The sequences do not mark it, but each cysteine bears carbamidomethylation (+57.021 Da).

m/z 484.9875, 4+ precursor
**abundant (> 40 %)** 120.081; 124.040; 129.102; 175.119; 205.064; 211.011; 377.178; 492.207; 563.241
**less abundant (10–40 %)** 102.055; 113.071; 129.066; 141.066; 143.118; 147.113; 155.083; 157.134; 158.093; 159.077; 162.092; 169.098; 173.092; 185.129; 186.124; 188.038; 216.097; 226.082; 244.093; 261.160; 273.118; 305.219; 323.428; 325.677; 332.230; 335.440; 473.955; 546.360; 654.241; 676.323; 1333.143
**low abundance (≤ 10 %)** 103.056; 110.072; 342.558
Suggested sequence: GM(ox)ADKLDKDTAVLADSDR
Posterior probability: 90%
Chemical formula: C78H133N23O32S | Theoretical neutral mass: 1935.9208 Da | Share of listed intensity explained: 31% | Bond coverage: 6 of 17 | Source protein: Hypothetical outer membrane protein (H16_A2046, Q0KA25) | Observed mass: 1935.921 Da | Order not shown by the fragments: G1-M2, A3-V12, S16-D17
Peak labels: 141.066 b2-CH4SO; 158.093 y1-NH3; 175.119 y1; 205.064 b2; 273.118 y2-NH3; 377.178 y3; 492.207 y4; 563.241 y5; 676.323 y6

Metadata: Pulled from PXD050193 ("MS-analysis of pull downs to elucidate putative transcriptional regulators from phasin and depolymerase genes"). Sampled organism(s): Cupriavidus necator H16. Sample details: strain: Re2058/pCB113 (derived from H16); material: promoter pull-down eluate from crude protein extract; medium: mineral salts medium with canola oil and urea; treatment: promoter DNA pull-down. Protein digestion was performed with trypsin. Measurements were performed with Q Exactive HF as the instrument. Fragment peaks have been charge-reduced to 1+ wherever their charge could be determined.